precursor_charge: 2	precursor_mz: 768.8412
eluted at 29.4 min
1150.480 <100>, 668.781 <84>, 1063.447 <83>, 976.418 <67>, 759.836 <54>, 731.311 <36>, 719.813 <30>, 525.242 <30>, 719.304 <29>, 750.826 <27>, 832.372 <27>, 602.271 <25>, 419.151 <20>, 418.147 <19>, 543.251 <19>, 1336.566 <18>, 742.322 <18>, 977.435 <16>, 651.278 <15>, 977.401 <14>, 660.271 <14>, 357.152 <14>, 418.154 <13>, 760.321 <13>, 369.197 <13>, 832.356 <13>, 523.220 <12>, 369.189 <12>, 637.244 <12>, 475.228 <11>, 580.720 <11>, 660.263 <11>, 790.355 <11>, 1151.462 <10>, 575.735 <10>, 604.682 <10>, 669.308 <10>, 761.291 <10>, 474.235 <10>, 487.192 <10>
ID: VTWSSGSTEAIY(+79.97)R [99%]
PTMs: phosphorylation on Y12
Elemental formula: C64H98N17O25P
Calculated monoisotopic mass: 1535.6657 Da
Mass error: +1.4 ppm
Share of listed intensity explained: 64%
Bond coverage: 9 of 12
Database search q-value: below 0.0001
Order not fixed by the main ion series: G6-S7, A10-I11, Y12-R13
Annotated peaks:
* 369.189 = b3-H2O
* 418.147 = y2
* 474.235 = b4
* 523.220 = y9-H2O 2+
* 543.251 = b5-H2O
* 575.735 = y10 2+
* 602.271 = y4
* 660.271 = y11-NH3 2+
* 668.781 = y11 2+
* 719.304 = y12 2+
* 731.311 = y5
* 759.836 = parent-H2O 2+
* 760.321 = parent-NH3 2+
* 832.356 = y6
* 976.418 = y8
* 1063.447 = y9
* 1150.480 = y10
* 1336.566 = y11

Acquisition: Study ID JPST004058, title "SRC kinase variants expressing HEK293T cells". Sample source (organism): Homo sapiens. Digestion of the proteins employed trypsin.